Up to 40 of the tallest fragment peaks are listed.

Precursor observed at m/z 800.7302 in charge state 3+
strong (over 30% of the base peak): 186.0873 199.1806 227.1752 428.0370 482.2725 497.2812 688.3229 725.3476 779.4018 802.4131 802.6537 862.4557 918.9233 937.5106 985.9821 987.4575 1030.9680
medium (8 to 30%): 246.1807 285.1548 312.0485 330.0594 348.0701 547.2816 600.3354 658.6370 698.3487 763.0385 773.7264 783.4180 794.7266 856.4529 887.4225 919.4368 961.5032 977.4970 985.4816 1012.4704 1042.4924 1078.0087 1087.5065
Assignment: ILLSHTDGNFM(ox)GHVQQTMGAVK
Confidence in the match: 85%
Elemental formula: C103H166N30O32S2 | Theoretical neutral mass: 2399.1726 Da | Precursor error: -1.6 ppm | Organism: Caulobacter vibrioides | Observed mass: 2399.169 Da
Annotation: y2 at 246.1807, y8 at 862.4557, y9 at 961.5032, y13++ at 725.3476, y17++ at 918.9233, y18++ at 987.4575, y19++ at 1030.9680, y20++ at 1087.5065, y21+++ at 763.0385, b2 at 227.1752, b19++ at 1042.4924, b20++ at 1078.0087, a2 at 199.1806, parent-CH4SO+++ at 779.4018, parent-H2O+++ at 794.7266

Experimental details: The sample under study is from Caulobacter vibrioides NA1000. Sample conditions: strain: NA1000; material: cells; genotype: wild type; time: exponential phase; medium: PYE; extract: SCX fraction, IMAC phosphopeptide enrichment. The protease here was trypsin. Mass spectrometer Q Exactive, fragmentation HCD.